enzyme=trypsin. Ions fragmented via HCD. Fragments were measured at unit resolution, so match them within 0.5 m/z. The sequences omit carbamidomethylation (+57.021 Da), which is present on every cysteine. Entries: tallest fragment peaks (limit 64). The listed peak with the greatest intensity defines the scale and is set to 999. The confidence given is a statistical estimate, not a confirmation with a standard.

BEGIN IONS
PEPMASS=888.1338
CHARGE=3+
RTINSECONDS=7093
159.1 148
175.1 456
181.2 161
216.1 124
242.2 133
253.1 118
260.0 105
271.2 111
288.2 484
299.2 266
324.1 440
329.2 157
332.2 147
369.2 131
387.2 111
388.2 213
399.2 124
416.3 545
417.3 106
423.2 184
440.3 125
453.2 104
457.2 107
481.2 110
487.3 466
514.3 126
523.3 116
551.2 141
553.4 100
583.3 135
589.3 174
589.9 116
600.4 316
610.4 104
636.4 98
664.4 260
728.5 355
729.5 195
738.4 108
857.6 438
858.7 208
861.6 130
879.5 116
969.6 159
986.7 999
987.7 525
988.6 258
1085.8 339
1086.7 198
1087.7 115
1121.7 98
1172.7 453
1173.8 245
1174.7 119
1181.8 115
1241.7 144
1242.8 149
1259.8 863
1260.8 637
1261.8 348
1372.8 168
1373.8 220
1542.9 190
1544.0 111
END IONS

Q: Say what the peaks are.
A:
y1 175.1
y2 288.2
y3 416.3
y4 487.3
y5 600.4
y6 728.5
y7 857.6
y8 986.7
y9 1085.8
y10 1172.7
y11 1259.8
y12 1372.8
y14 1542.9
b2 324.1
b3 423.2
b4 551.2
b5 664.4
b7 879.5
b7^2 440.3
y2-NH3 271.2
y5-NH3 583.3
y8-NH3 969.6
a4 523.3
a5 636.4
y3 13C 417.3
y6 13C 729.5
y7 13C 858.7
y8 13C 987.7
y9 13C 1086.7
y10 13C 1173.8
y11 13C 1260.8
y14 13C 1544.0

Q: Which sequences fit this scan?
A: YCVQLSQIQGLISSVEEQLAQLR
Assignment confidence: 99%
Close rivals: none

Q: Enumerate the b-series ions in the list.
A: b2, b3, b4, b5 and b7.